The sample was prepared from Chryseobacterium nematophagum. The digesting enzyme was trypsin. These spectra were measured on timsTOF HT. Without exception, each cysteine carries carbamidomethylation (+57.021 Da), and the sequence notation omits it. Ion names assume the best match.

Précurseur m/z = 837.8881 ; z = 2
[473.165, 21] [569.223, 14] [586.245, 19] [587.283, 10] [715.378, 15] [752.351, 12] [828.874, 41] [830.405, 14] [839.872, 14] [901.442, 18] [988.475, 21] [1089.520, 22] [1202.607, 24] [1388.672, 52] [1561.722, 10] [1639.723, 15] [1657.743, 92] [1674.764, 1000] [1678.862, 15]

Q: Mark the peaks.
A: y4 (587.283); y5 +K (715.378); y6 +D (830.405); y7 +A (901.442); y8 +S (988.475); y9 +T (1089.520); y10 +I (1202.607); y12 +GE (1388.672); y13++ +D (752.351); b5 (473.165); b6 +I (586.245); b6-NH3 (569.223); p-H2O++ (828.874); p (1674.764)

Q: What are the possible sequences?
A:
- NGDGEITSADKYNYK, 99%

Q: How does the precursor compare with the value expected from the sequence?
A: The expected m/z is 837.8839, making the error +5.0 ppm.

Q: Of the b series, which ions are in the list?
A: b5 and b6.

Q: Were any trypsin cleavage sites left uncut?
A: Yes, 1: after K11.

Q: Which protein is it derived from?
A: SusC/RagA family TonB-linked outer membrane protein (D1631_09325, A0A3M7TF19), residues 720 to 734 (not unique: other genes encoding it, 1).